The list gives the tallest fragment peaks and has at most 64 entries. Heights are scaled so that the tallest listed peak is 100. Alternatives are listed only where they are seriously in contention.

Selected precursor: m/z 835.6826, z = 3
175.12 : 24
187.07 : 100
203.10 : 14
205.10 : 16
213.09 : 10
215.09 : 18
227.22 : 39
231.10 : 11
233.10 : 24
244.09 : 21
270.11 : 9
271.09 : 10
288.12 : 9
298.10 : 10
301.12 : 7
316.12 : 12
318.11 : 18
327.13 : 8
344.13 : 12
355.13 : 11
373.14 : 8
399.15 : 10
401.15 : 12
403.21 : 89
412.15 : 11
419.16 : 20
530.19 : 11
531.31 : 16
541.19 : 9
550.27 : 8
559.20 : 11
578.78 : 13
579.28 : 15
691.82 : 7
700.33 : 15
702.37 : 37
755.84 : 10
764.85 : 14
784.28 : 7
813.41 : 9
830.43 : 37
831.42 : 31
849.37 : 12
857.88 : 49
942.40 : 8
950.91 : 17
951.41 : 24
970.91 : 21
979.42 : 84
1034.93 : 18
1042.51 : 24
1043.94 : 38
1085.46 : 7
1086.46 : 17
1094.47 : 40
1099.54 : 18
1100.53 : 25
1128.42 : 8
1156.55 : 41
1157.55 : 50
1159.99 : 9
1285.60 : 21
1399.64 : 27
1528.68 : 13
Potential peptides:
* GEMTEGGEGEENQ(+0.98)GGPDQGNKPMR - 0.80
* GEMTEGGEGEEN(+0.98)QGGPDQGNKPMR - 0.20
Protein: Y-box-binding protein 1 (ybx1, B5DE31)
Protein positions: 201-224
Species: Danio rerio
Peak annotations for the leading candidate:
y1	175.12
y3	403.21
y4	531.31
y6	702.37
y7	830.43
y9	1042.51
y10	1099.54
y10^2	550.27
y11	1156.55
y11^2	578.78
y12	1285.60
y13	1399.64
y13^2	700.33
y14	1528.68
y14^2	764.85
y16^2	857.88
y18^2	950.91
y19^2	979.42
y20^2	1043.94
y21^2	1094.47
y22^2	1159.99
b2	187.07
b3	318.11
b4	419.16
y7-17	813.41
y13-17^2	691.82
y14-18^2	755.84
y16-17^2	849.37
y18-17^2	942.40
y19-17^2	970.91
y20-18^2	1034.93
y21-18^2	1085.46
b4-18	401.15
b5-18	530.19
internal-TE-28	203.10
internal-MT-28	205.10
internal-PD	213.09
internal-MT-18	215.09
internal-TE	231.10
internal-MT	233.10
internal-EN	244.09
internal-GPD	270.11
internal-TEG	288.12
internal-EGE-18	298.10
internal-NQ(+0.98)G	301.12
internal-EGE	316.12
internal-GGPD	327.13
internal-EEN-18	355.13
internal-EEN	373.14
y11^2+i	579.28
y18^2+i	951.41
y11+i	1157.55

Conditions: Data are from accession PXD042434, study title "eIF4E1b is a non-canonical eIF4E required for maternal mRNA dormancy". The sample originates from Danio rerio. Digestion enzyme: trypsin. The method of fragmentation was HCD.